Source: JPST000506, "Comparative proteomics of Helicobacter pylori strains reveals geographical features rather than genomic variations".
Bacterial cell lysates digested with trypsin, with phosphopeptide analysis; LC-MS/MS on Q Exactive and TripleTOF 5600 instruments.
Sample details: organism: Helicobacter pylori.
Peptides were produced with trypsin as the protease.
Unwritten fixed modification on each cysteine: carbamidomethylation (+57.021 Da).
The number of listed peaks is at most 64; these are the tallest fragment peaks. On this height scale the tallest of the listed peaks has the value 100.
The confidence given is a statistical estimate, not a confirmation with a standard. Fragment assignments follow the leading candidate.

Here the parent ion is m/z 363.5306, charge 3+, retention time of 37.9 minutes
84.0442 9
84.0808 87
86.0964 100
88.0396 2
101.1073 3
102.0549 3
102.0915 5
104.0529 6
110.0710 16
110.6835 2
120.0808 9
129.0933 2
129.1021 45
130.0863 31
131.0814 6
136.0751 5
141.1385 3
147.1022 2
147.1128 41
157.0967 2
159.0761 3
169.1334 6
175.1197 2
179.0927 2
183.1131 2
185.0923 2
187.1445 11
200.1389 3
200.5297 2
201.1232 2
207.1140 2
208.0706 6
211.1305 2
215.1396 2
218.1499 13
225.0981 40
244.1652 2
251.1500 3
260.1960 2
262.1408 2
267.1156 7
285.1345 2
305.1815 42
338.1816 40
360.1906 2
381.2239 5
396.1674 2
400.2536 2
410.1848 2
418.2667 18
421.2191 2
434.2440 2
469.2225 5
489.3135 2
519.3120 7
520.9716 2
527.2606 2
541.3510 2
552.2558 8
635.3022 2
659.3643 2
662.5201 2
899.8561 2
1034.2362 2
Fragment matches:
147.1128 y1 +K
218.1499 y2 +A
305.1815 y3 +S
418.2667 y4 +L
519.3120 y5 +T
225.0981 b2 +SH
338.1816 b3 +L
469.2225 b4 +M
129.1021 y1-H2O
130.0863 y1-NH3
200.1389 y2-H2O
201.1232 y2-NH3
400.2536 y4-H2O
552.2558 b5-H2O
131.0814 internal SA-CO
159.0761 internal SA
187.1445 internal TL-CO
215.1396 internal TL
251.1500 internal HL
84.0808 immonium K-NH3
86.0964 immonium L/I
101.1073 immonium K
104.0529 immonium M
110.0710 immonium H
Hits: {"SHLMTTLSAK": "99%"}
Mods: none
Theoretical neutral mass: 1087.5696 Da
Share of listed intensity explained: 82%
Bonds covered: 8 of 9
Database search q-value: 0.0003